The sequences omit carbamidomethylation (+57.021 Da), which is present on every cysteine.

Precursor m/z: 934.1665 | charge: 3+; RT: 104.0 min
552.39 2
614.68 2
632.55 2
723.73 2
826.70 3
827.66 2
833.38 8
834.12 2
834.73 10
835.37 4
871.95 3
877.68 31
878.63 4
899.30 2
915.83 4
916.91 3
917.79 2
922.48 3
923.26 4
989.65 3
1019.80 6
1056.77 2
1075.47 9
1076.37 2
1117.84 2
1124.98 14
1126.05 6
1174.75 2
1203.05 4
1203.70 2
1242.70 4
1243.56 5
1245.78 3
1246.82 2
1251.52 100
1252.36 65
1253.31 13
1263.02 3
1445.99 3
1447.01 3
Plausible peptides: {"GLKPGVVYEGQ(deam)LISIQQYGHQEVTR": "weak, 45%", "GLKPGVVYEGQLISIQ(deam)QYGHQEVTR": "very weak, 20%", "GLKPGVVYEGQLISIQQYGHQEVTR isolated at M+1": "very weak, 10%", "GLKPGVVYEGQLISIQQ(deam)YGHQEVTR": "very weak, 10%"}
From protein: Fibronectin (FN1, P02751)
Position in protein: 670-694
Species: Homo sapiens
Measured neutral mass: 2799.478 Da
What each peak is, assuming the first: 1251.52 [y22(2+)]; 877.68 [y23(3+)]; 1124.98 [y19(2+)]; 1075.47 [y18(2+)]; 1445.99 [y12]; 1447.01 [y12+i]; 989.65 [y8]; 826.70 [y7]; 1245.78 [y10]; 723.73 [y12(2+)]; 632.55 [y5]; 1174.75 [y20(2+)]; 1246.82 [y10+i]; 1117.84 [y9]

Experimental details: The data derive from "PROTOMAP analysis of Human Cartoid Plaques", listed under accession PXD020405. Sample organism: Homo sapiens. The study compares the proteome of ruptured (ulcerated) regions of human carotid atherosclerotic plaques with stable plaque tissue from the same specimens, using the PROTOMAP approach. The sample: material: carotid atherosclerotic plaque tissue; clinical group: carotid atherosclerosis; method: SDS-PAGE in-gel tryptic digest, label-free LC-MS/MS; fraction: gel band 3. enzyme=trypsin. MS/MS fragmentation: CID. Fragment masses are of low resolution, good to about 0.5 m/z.